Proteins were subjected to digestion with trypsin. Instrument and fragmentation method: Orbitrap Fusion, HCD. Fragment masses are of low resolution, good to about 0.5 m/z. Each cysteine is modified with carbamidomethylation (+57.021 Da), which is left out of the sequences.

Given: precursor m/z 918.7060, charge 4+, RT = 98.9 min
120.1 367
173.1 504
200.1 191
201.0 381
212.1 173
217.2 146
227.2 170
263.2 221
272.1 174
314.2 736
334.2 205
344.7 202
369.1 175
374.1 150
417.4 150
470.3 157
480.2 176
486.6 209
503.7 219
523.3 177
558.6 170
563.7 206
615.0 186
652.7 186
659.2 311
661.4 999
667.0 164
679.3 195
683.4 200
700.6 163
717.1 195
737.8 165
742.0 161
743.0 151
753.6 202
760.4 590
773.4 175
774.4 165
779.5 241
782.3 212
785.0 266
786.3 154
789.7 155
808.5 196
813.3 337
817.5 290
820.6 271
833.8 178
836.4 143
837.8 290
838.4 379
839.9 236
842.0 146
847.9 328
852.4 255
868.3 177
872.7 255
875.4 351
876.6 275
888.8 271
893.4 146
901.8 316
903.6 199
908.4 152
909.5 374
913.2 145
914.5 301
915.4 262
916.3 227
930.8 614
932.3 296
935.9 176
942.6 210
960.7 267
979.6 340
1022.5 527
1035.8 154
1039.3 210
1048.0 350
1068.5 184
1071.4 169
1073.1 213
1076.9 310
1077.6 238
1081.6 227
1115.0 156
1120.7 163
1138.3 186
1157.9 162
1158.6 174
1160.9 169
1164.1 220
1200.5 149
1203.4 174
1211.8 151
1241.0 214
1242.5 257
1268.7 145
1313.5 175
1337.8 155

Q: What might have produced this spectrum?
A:
1) SLLMWTDVVHMPAIQFKQPEAGVAFDVDGDQAR [0.99]

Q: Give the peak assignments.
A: 120.1: imm. F, 173.1: a2+, 201.0: b2+, 314.2: b3+, 661.4: y6+, 760.4: y7+, 875.4: y8+, 901.8: y17++, 909.5: y25+++, 914.5: precursor-H2O++++, 1022.5: y9+, 1076.9: y29+++